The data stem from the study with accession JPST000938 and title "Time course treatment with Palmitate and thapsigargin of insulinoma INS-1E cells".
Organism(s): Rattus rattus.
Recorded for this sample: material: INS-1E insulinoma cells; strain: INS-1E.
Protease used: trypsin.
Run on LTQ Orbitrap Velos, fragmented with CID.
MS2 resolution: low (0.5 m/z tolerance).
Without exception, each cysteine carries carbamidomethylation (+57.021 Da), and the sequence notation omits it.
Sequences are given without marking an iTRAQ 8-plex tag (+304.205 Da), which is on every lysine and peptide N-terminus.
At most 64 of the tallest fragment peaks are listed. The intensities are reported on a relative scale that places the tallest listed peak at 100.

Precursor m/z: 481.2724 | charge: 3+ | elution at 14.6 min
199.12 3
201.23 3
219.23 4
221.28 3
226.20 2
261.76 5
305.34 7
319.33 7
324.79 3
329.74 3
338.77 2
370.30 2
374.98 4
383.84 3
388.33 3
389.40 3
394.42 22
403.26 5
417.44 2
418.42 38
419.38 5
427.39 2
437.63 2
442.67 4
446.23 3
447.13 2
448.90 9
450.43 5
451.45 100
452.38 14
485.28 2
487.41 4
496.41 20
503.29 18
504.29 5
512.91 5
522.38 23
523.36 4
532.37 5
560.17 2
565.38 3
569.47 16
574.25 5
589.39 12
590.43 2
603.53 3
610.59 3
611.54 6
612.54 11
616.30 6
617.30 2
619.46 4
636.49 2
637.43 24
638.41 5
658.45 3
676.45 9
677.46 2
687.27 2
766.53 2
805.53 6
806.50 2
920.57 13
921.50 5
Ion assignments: 451.45 -> y1 +K; 522.38 -> y2 +A; 637.43 -> y3 +D; 766.53 -> y4 +E; 383.84 -> y4++; 427.39 -> y5++ +S; 512.91 -> y8++ +GGG; 418.42 -> b1 +L; 532.37 -> b3 +GG; 589.39 -> b4 +G; 676.45 -> b5 +S; 338.77 -> b5++; 805.53 -> b6 +E; 403.26 -> b6++; 920.57 -> b7 +D; 496.41 -> b8++ +A; 619.46 -> y3-H2O; 658.45 -> b5-H2O; 394.42 -> b6-H2O++; 419.38 -> b1 isotope; 452.38 -> y1 isotope; 523.36 -> y2 isotope; 590.43 -> b4 isotope; 638.41 -> y3 isotope; 677.46 -> b5 isotope; 806.50 -> b6 isotope; 921.50 -> b7 isotope
Best match: LGGGSEDAK
Chance of being right: 99%
Alternatives: n/a
Error: -5.5 ppm
Explained intensity: 67%
Bonds covered: 7 of 8
Observed mass: 1440.795 Da
Residues whose order the peaks leave open: none